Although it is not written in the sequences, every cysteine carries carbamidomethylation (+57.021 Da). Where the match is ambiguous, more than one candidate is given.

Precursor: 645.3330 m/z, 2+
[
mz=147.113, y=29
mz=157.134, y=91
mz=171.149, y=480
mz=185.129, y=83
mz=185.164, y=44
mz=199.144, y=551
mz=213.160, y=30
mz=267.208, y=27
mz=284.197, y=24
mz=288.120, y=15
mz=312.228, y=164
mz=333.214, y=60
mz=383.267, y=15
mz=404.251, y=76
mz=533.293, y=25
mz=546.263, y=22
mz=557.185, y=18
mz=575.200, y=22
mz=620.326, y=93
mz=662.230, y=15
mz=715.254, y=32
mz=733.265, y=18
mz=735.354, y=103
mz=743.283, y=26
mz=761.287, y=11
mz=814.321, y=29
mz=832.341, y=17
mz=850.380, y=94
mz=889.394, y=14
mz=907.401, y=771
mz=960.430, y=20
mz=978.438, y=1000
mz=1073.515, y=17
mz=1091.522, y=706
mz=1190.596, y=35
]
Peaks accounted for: y1+ (147.113), y3+ (333.214), y4+ (404.251), y5+ (533.293), y6+ (620.326), y7+ (735.354), y8+ (850.380), y9+ (907.401), y10+ (978.438), y11+ (1091.522), y11++ (546.263), y12+ (1190.596), b2+ (199.144), b3+ (312.228), b4+ (383.267), y9-H2O+ (889.394), y10-H2O+ (960.430), y11-H2O+ (1073.515), a2+ (171.149), int(IA-CO) (157.134), int(IA) (185.129), int(VI-CO) (185.164), int(VI) (213.160), int(VIA) (284.197), int(SEA) (288.120)
Leading candidate: VVIAGDDSEASVK, probability 0.99
PTMs: none; Theoretical neutral mass: 1288.6511 Da; Bond coverage: 11 of 12; From protein: Uncharacterized protein LOC113508388 (LOC113508388, A0A7E5X455); Taxon: Trichoplusia ni; Order not shown by the fragments: S11-V12

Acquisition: The study covers Spodoptera frugiperda and Trichoplusia ni. The peptides result from digestion with trypsin. Peaks come from MaxQuant's processed lists, in which most multiply charged fragments are given as 1+.